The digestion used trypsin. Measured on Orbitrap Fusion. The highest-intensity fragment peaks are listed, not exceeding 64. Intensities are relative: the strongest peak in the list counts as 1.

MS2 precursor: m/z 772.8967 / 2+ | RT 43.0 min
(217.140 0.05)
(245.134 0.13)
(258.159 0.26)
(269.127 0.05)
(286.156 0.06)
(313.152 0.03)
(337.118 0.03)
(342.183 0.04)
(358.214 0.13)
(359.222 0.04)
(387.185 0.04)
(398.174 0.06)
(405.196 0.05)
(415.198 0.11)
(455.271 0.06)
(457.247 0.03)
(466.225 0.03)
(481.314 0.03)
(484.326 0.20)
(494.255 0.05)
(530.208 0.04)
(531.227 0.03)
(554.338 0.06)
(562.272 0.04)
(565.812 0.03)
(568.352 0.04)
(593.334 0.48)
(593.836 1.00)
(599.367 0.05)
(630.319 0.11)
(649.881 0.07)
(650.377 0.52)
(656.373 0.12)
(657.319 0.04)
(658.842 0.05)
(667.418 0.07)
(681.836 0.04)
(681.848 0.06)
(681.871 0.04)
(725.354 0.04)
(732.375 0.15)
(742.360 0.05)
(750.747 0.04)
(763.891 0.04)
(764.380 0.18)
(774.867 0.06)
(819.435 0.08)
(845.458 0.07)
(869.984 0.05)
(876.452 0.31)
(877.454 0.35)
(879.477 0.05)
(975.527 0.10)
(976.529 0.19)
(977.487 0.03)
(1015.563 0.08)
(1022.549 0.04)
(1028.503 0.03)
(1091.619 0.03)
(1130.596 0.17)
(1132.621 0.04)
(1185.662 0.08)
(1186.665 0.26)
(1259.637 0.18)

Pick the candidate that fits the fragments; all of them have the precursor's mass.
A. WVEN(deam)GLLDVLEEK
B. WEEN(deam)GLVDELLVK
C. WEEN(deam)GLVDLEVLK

Answer A: WVEN(deam)GLLDVLEEK.

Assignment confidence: firm
Explained peaks: y3 at 405.20, y6 at 732.38, y7 at 845.46, y9 at 1015.56, y10 at 1130.60, y11 at 1259.64, y11 2+ at 630.32, b2 at 286.16, b3 at 415.20, y3-H2O at 387.19, a2 at 258.16, p-H2O 2+ at 763.89, p-NH3 2+ at 764.38